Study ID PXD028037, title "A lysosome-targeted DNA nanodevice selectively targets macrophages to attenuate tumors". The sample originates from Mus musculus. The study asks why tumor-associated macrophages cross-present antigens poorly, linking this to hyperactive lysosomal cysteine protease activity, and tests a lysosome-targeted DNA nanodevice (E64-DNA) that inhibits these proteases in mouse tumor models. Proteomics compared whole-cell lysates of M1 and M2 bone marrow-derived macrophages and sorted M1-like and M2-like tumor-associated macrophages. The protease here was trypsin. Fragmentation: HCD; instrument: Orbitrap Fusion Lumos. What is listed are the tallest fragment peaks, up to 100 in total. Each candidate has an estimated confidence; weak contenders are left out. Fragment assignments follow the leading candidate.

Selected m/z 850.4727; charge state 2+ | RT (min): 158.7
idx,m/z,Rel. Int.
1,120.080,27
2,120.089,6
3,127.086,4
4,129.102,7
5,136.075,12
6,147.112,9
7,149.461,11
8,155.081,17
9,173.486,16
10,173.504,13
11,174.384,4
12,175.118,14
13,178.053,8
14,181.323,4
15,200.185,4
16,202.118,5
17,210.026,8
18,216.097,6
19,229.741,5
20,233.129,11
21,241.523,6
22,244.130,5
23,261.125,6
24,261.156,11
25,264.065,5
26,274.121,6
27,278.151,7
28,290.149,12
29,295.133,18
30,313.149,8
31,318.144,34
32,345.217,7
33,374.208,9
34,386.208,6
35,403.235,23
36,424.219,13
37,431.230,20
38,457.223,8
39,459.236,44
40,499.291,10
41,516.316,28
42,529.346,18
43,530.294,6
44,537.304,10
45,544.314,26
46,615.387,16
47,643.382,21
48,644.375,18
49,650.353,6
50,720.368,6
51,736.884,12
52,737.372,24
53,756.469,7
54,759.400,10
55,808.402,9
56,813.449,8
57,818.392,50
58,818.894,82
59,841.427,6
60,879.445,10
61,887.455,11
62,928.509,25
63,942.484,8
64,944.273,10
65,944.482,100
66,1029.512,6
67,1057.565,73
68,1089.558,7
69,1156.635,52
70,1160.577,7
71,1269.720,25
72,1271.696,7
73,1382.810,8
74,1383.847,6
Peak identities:
mz,ion
175.118,y1
529.346,y4
644.375,y5
759.400,y6
887.455,y7
944.482,y8
1057.565,y9
1156.635,y10
1269.720,y11
1382.810,y12
155.081,b2
318.144,b3
431.230,b4
544.314,b5
643.382,b6
756.469,b7
813.449,y14-17^2
127.086,a2
290.149,a3
403.235,a4
516.316,a5
615.387,a6
233.129,internal PY-28
261.125,internal PY
374.208,internal PYL
136.075,imm. Y
Proposed peptide: GPYLLVLGQDDIQLR
Conf.: confident
Elemental formula: C77H126N20O23
Calculated mass: 1698.9305 Da
Backbone bonds with an ion: 11 of 14
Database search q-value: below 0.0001
Order taken from the database: G1-P2, I12-L14